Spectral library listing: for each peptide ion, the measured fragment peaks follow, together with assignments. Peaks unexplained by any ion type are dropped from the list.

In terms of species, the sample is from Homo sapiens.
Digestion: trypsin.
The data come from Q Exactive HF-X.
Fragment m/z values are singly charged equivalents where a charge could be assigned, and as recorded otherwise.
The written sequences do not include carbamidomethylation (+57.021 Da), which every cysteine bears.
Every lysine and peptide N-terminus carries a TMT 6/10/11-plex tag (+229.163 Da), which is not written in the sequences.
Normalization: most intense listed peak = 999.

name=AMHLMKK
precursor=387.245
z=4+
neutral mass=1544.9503
peak_mz,norm. int.,label
104.05,54,imm(M)
110.07,999,imm(H)
223.16,24,internal HL-CO
230.17,391,intact tag
251.15,18,internal HL
273.21,122,a(1)
301.21,565,b(1)
376.28,170,y(1)
404.25,182,a(2)
432.25,773,b(2)
489.31,23,internal MK
541.31,334,a(3)
569.31,394,b(3)
682.39,42,b(4)
733.54,253,y(2)
864.58,707,y(3)
977.66,479,y(4)
1114.72,74,y(5)
Confidence: high, 99%

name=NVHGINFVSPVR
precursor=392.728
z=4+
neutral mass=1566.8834
peak_mz,norm. int.,label
110.07,167,imm(H)
120.08,395,imm(F)
143.12,58,internal GI-CO
157.10,60,internal SP-CO
158.09,35,y(1)-NH3
169.13,66,internal PV-CO
171.11,37,internal GI
175.12,243,y(1)
185.09,54,internal SP
186.12,61,y(3)++
197.13,27,internal PV
230.17,80,intact tag
257.16,33,y(2)-NH3
274.19,67,y(2)
285.16,31,internal GIN
344.21,90,b(1)
354.21,56,y(3)-NH3
371.24,218,y(3)
415.29,71,a(2)
432.75,265,b(6)++
441.25,35,y(4)-NH3
443.28,234,b(2)
458.27,488,y(4)
552.35,193,a(3)
557.34,24,y(5)
580.34,494,b(3)
609.37,45,a(4)
637.36,999,b(4)
722.45,297,a(5)
750.45,216,b(5)
1011.56,80,b(7)
Confidence: high, 99%

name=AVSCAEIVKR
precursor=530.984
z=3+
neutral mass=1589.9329
peak_mz,norm. int.,label
102.06,321,imm(E)
112.09,85,imm(R-NH3)
175.12,552,y(1)
230.17,977,intact tag
273.21,151,a(1)
301.21,418,b(1)
400.28,119,b(2)
515.35,122,y(2)-NH3
614.42,107,y(3)-NH3
647.34,158,b(4)
744.53,201,y(4)
847.42,234,b(6)
1191.68,189,y(8)
1290.74,134,y(9)
1590.94,999,p
Confidence: high, 99%

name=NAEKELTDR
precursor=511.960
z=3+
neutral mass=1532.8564
peak_mz,norm. int.,label
102.06,98,imm(E)
112.09,80,imm(R-NH3)
158.09,124,y(1)-NH3
175.12,749,y(1)
230.17,999,intact tag
344.21,59,b(1)
415.25,54,b(2)
504.28,58,y(4)
680.38,104,b(8)++
901.55,87,b(4)
1002.60,77,a(5)
1030.60,285,b(5)
1115.68,52,a(6)
1143.68,53,b(6)
1533.87,841,p
Confidence: high, 99%